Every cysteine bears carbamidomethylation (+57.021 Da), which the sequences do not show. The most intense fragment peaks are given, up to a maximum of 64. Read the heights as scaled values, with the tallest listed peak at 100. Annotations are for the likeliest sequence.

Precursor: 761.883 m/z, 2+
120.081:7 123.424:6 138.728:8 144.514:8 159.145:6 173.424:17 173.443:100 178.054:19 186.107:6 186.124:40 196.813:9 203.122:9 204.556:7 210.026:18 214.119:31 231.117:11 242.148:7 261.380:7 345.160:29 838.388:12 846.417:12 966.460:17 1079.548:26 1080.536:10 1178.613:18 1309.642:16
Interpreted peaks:
Imm-F	120.081
a2	186.124
VM-28 internal	203.122
b2	214.119
VM internal	231.117
b3	345.160
y7	838.388
y8	966.460
y9	1079.548
y10	1178.613
y11	1309.642
Ranking: {"NVMVLQDENFVSK": "probable, 90%"}
PTMs: none; Monoisotopic mass: 1521.7497 Da; Backbone bonds with an ion: 5 of 12; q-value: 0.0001; Observed mass: 1521.751 Da; Order taken from the database: N1-V2, D7-K13

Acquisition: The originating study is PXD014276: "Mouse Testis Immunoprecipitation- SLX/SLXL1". The material is from Mus musculus. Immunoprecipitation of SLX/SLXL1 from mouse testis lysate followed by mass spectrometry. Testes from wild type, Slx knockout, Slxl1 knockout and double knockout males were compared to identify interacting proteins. Sample details: material: testis lysate; treatment: SLX/SLXL1 antibody immunoprecipitation. Proteins were digested with trypsin. Fragmentation was carried out by HCD.